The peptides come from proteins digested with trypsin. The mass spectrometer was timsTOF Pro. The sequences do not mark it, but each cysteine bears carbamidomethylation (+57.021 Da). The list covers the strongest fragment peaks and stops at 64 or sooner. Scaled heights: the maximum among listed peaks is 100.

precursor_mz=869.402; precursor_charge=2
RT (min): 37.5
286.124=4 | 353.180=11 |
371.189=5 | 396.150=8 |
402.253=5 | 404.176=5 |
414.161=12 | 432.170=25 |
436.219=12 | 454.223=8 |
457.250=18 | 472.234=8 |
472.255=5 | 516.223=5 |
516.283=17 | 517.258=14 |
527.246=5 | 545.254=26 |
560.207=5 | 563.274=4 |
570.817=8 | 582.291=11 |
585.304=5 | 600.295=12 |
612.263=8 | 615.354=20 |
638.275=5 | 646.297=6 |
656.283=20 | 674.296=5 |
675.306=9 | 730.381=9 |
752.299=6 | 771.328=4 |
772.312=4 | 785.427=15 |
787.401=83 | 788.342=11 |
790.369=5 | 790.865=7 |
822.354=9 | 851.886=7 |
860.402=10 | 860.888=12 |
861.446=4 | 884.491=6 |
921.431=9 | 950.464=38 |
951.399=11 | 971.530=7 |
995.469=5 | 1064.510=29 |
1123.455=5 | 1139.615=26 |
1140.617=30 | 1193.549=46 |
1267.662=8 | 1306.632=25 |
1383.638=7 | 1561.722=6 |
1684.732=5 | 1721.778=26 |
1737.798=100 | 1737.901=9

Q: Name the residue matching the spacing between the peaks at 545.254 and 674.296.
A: Measured gap 129.042 versus residue mass 129.043: a match to glutamate (E).

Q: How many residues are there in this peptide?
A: Length: 16 residues.

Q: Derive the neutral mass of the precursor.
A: Evaluating 2 × (m/z − 1.00728) gives 1736.789 Da.

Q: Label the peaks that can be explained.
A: [(516.283, "y4"), (615.354, "y5"), (730.381, "y6"), (787.401, "y7"), (950.464, "y8"), (1064.510, "y9"), (1193.549, "y10"), (1306.632, "y11"), (790.369, "y14++"), (432.170, "b5"), (545.254, "b6"), (674.296, "b7"), (788.342, "b8"), (951.399, "b9"), (1123.455, "b11"), (1561.722, "y14-H2O"), (414.161, "b5-H2O"), (527.246, "b6-H2O"), (656.283, "b7-H2O"), (404.176, "a5"), (517.258, "a6"), (646.297, "a7"), (860.402, "prec-H2O++"), (860.888, "prec-NH3++"), (1737.798, "prec"), (790.865, "y14++ isotope")]

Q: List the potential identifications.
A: TGSGEIENYGDVNQVR
Conf.: confident, 99%
Could also be: none
Probable second peptide in the scan: EQLTQPASVTVQPGQR (2+, m/z 869.95): b3 371.189, y4 457.250, y5 585.304, b5 600.295, y7 785.427, y8 884.491, y11 1139.615, y12 1267.662